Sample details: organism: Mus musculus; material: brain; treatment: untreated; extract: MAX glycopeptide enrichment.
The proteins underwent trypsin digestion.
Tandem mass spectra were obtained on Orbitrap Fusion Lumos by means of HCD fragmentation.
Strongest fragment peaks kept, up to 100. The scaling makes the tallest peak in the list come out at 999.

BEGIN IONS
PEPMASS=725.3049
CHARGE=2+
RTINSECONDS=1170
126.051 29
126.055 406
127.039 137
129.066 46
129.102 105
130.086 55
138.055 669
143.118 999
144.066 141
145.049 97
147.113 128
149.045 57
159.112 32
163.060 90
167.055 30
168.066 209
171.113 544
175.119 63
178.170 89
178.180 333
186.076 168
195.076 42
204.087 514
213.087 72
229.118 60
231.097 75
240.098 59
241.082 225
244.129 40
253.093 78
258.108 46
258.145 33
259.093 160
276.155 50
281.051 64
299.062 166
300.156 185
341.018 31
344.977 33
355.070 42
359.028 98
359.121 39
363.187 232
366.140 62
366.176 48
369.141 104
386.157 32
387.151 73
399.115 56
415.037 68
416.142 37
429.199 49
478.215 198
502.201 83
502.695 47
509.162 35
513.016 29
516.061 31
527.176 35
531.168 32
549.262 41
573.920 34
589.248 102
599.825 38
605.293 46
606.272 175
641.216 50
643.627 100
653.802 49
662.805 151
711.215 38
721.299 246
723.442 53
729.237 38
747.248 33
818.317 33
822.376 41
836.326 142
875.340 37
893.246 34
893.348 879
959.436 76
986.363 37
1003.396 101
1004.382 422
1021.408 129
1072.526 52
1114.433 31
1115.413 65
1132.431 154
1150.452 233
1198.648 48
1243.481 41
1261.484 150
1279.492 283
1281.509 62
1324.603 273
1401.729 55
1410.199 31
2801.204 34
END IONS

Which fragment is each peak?
147.113 y1+, 276.155 y2+, 363.187 y3+, 478.215 y4+, 606.272 y5+, 721.299 y6+, 836.326 y7+, 893.348 y8+, 1021.408 y9+, 1150.452 y10+, 1279.492 y11+, 171.113 b2+, 300.156 b3+, 429.199 b4+, 129.102 y1-H2O+, 130.086 y1-NH3+, 258.145 y2-H2O+, 589.248 y5-NH3+, 818.317 y7-H2O+, 875.340 y8-H2O+, 1003.396 y9-H2O+, 1004.382 y9-NH3+, 502.201 y9-H2O++, 502.695 y9-NH3++, 1132.431 y10-H2O+, 1261.484 y11-H2O+, 143.118 a2+, 229.118 internal-VE, 231.097 internal-EE-CO, 240.098 internal-EQ-H2O, 241.082 internal-EE-H2O, 258.108 internal-EQ, 259.093 internal-EE, 359.121 internal-DDQ, 369.141 internal-EEQ-H2O, 387.151 internal-EEQ, 416.142 internal-QGDD

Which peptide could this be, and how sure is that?
AVEEQGDDQDSEK [high, 99%]

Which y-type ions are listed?
y1, y2, y3, y4, y5, y6, y7, y8, y9, y10 and y11.

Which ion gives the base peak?
The peak at m/z 143.118 is a2+: the first 2 residues (AV), charge 1+, minus CO.

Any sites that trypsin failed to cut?
Zero missed sites.

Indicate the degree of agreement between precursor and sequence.
theoretical_mz=725.3024; error=+3.4 ppm.